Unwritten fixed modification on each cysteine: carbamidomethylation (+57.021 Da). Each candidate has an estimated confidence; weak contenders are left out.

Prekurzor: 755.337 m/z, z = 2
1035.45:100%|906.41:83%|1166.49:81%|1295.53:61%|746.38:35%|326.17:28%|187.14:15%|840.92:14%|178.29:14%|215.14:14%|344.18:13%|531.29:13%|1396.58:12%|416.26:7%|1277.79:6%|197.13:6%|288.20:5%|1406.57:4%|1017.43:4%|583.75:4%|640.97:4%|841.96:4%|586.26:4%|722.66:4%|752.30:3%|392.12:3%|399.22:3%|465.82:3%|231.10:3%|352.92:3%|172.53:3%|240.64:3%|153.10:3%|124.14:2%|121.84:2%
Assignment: LTEMECSQDQLR (99%)
Mods: only the fixed ones | Molecular formula: C59H100N18O24S2 | Calculated mass: 1508.6599 Da | Intensity explained: 85% | Bonds covered: 9 of 11 | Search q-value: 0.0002 | Protein match: RAS protein activator like-3 (Rasal3, Q8C2K5) | Position in protein: 994-1005 | Precursor neutral mass: 1508.659 Da | Residues whose order the peaks leave open: S7-Q8, L11-R12
Assignments: y8 = 1035.45, y7 = 906.41, y9 = 1166.49, y10 = 1295.53, y6 = 746.38, b3-H2O = 326.17, a2 = 187.14, b2 = 215.14, b3 = 344.18, y4 = 531.29, y11 = 1396.58, y3 = 416.26, b2-H2O = 197.13, y2 = 288.20, y9^2 = 583.75, b5-H2O = 586.26, internal TE = 231.10

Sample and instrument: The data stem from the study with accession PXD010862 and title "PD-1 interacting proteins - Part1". Sample species: Mus musculus. Short-term expanded CD4+ T cells were lysed in n-dodecyl-β-maltoside buffer. Affinity purification was on Strep-Tactin beads with D-biotin elution, then tryptic digestion. Analysis was on an Orbitrap Fusion Lumos using DDA HCD for the spectral library and SWATH-MS for quantification. Sample conditions: material: CD4+ effector T cells; extract: Strep-Tactin affinity purification of PD-1 complexes. Proteins were digested with trypsin. The experiment used Orbitrap Fusion Lumos as its mass spectrometer. Processing: isotope clusters collapsed and converted to charge 1; other peaks left as measured.